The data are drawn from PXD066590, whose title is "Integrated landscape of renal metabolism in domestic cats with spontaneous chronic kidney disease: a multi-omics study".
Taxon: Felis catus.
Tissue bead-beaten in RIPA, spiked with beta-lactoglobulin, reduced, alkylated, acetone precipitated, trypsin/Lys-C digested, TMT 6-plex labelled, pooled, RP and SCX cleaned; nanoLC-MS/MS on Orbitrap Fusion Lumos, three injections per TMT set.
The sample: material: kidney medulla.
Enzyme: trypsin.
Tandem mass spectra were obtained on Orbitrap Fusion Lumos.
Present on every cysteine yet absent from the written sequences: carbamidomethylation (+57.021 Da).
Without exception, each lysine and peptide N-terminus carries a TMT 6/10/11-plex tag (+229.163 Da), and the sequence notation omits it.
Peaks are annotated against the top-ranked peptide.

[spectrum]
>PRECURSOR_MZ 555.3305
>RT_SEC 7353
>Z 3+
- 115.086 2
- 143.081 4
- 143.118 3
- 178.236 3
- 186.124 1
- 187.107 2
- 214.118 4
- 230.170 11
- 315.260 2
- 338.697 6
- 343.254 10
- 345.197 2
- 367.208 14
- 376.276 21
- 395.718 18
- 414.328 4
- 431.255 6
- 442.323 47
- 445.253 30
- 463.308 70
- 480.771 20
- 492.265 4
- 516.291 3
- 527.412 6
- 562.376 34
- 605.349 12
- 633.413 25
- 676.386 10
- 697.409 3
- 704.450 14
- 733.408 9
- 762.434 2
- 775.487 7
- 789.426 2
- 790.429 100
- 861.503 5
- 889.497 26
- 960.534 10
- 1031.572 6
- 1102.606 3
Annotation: 790.429 b6 | 463.308 y2 | 562.376 y3 | 889.497 b7 | 633.413 y4 | 376.276 y1 | 704.450 y5 | 605.349 b3 | 230.170 intact tag | 960.534 b8 | 676.386 b4 | 733.408 b5 | 775.487 y6 | 1031.572 b9 | 861.503 a7 | 214.118 int GGV | 143.081 int AA | 492.265 b2 | 1102.606 b10 | 115.086 int AA-CO | 762.434 a6 | 187.107 int VS | 345.197 b1
Plausible peptides:
* DFLAGGVAAAVSK (firm, 99%)
Modified residues: only the fixed ones; Error: -0.8 ppm; Share of listed intensity explained: 68%; Bond coverage: 12 of 12; From protein: ADP/ATP translocase (SLC25A4, A0ABI7X1I6); Residues: 11-23; Organism: Felis catus